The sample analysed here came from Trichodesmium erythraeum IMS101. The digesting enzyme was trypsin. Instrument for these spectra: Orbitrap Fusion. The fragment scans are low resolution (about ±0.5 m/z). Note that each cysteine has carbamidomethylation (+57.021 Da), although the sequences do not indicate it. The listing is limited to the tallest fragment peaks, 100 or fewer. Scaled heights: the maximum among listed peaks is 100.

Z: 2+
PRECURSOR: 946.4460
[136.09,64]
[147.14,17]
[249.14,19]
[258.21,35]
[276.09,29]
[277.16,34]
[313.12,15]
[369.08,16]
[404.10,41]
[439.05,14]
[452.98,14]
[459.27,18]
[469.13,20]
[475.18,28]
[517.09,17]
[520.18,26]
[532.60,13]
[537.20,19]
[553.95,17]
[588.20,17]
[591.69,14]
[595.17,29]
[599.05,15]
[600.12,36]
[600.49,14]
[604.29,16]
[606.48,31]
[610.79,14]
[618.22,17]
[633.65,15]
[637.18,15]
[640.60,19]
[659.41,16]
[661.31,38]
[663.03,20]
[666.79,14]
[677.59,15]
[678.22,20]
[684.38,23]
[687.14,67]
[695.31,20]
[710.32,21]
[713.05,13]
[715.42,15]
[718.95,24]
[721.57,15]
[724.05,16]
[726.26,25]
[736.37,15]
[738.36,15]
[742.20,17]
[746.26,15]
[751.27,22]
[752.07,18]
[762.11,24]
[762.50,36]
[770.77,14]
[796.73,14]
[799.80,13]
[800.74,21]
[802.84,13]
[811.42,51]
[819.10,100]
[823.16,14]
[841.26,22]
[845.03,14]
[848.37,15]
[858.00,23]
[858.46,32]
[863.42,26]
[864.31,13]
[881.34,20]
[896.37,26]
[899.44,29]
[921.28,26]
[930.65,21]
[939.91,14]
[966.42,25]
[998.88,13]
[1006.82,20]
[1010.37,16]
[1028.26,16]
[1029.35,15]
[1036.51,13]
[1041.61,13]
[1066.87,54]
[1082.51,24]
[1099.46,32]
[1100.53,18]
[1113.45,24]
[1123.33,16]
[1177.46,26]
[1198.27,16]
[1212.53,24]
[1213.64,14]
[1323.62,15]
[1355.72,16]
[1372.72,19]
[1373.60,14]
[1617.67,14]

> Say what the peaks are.
147.14 = y1; 249.14 = a2; 276.09 = y2; 277.16 = b2; 520.18 = b4; 604.29 = y5; 661.31 = y6; 687.14 = y12^2; 751.27 = y13^2; 762.50 = y7; 864.31 = b7; 899.44 = y8; 1082.51 = y10-NH3; 1099.46 = y10; 1100.53 = y10 isotope; 1113.45 = b9-NH3; 1212.53 = y11; 1213.64 = y11 isotope; 1372.72 = y12; 1373.60 = y12 isotope

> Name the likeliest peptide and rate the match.
* YLNECLAEHTGQSIEK 99%

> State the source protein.
ATP-dependent Clp protease proteolytic subunit (clpP, Q115M5), residues 147 to 162.